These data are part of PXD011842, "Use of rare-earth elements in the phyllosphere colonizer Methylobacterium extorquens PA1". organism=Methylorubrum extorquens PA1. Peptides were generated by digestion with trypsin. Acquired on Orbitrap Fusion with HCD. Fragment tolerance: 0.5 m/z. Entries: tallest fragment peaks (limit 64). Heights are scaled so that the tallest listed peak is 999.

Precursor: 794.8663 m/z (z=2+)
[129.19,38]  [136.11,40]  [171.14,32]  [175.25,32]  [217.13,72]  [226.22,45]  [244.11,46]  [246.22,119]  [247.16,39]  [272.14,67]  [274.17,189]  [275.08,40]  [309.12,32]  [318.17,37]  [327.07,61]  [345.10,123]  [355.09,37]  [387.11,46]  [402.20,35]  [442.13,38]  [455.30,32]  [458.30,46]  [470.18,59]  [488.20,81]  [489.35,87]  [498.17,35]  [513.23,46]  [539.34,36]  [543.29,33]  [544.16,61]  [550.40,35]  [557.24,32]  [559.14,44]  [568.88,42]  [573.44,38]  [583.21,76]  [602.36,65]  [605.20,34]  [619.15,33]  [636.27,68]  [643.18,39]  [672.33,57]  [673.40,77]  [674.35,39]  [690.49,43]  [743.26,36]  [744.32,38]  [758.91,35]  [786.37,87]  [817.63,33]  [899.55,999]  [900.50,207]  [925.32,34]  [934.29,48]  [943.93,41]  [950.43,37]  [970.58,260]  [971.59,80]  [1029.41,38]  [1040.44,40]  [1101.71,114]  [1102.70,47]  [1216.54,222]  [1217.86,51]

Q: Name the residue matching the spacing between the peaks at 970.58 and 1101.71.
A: The two peaks differ by 131.13; this matches methionine (M), residue mass 131.04.

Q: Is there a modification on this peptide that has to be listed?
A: No, none to report.

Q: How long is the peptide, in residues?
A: Residue count: 15.

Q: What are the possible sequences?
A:
- TDGVDMAPEAIQDAR, confident

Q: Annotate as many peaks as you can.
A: 175.25: y1; 217.13: b2; 246.22: y2; 274.17: b3; 345.10: a4; 470.18: b5-H2O; 488.20: b5; 489.35: y4; 602.36: y5; 672.33: b7-H2O; 673.40: y6; 674.35: y6 13C; 899.55: y8; 900.50: y8 13C; 970.58: y9; 971.59: y9 13C; 1101.71: y10; 1102.70: y10 13C; 1216.54: y11

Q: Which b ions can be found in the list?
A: b2, b3 and b5.

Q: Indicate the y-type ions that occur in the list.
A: y1, y2, y4, y5, y6, y8, y9, y10 and y11.

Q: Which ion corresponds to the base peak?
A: m/z 899.55 corresponds to y8, i.e. the last 8 residues (PEAIQDAR), charge 1+.

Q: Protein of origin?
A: DNA topoisomerase 1 (topA, A0AAX3WAC4), residues 306 to 320.